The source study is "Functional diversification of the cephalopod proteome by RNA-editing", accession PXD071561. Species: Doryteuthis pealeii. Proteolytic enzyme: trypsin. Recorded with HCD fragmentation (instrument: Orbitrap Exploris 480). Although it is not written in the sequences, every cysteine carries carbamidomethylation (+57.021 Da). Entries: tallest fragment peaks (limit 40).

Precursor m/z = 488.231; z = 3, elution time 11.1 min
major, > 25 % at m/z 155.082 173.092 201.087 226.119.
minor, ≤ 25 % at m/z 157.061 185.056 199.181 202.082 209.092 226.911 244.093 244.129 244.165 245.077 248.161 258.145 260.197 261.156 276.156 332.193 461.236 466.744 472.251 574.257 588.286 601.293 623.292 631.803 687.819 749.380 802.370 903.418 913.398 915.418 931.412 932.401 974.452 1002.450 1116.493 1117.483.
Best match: AESNESRIDEANK (prob. 99%)
Mods: none
Theoretical neutral mass: 1461.6696 Da
Intensity explained: 52%
Backbone bonds with an ion: 6 of 12
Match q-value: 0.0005
Source protein: Synaptosomal-associated protein (Q8T3S4)
Precursor neutral mass: 1461.671 Da
Order not fixed by the main ion series: A1-E2, N4-E5, S6-D9, N12-K13
Peaks accounted for: 173.092 [a2]; 201.087 [b2]; 631.803 [y11^2+]; 261.156 [y2]; 1002.450 [b9]; 244.129 [y2-17]; 202.082 [SN internal]; 332.193 [y3]; 466.744 [y8^2+]; 974.452 [a9]; 461.236 [y4]; 244.093 [NE internal]; 623.292 [y11-17^2+]; 588.286 [y10^2+]; 472.251 [SRID internal]; 245.077 [DE internal]